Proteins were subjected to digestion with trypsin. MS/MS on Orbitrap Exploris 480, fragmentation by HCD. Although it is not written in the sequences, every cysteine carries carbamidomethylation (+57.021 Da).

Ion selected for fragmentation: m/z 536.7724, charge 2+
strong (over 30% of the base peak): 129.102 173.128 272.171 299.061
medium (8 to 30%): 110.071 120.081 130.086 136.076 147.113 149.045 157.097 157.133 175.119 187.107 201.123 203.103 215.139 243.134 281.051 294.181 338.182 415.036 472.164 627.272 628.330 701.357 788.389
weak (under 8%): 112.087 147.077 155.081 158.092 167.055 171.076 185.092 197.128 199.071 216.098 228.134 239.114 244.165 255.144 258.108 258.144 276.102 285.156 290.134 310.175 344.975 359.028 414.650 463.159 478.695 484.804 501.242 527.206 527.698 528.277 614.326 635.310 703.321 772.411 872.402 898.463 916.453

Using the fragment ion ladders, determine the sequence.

A precursor at m/z 536.7724 with charge 2+ means a neutral mass of 1071.530 Da.

Here is the y series, read from the C-terminus and starting from water plus a proton (19.018):
y1 175.119: +156.101 = R
y2 272.171: +97.052 = P
y4 501.242: +229.071 = tentatively D + N, order unknown
y5 614.326: +113.084 = L/I
y6 701.357: +87.031 = S
y7 788.389: +87.032 = S
y8 916.453: +128.064 = Q
MH+ minus the last y ion: 156.08 = tentatively R, or G + V, order unknown

The b series is read from the N-terminus and starts from a proton (1.007):
b(n) 157.097: +156.090 = tentatively R, or G + V, order unknown
b(n) 285.156: +128.059 = Q

Together the steps give [156.090]QSSL[229.071]PR, with each open stretch written as its mass. L is written for L/I.

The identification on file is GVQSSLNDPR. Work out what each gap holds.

Gap 156.090 -> GV (156.090)
Gap 229.071 -> ND (229.070)
The peptide's calculated mass is 1071.531 Da.

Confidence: high
Explained peaks: 112.087 -> imm R-NH3, 129.102 -> a2, 157.097 -> b2, 158.092 -> y1-NH3, 175.119 -> y1, 255.144 -> y2-NH3, 272.171 -> y2, 285.156 -> b3, 501.242 -> y4, 614.326 -> y5, 701.357 -> y6, 788.389 -> y7, 916.453 -> y8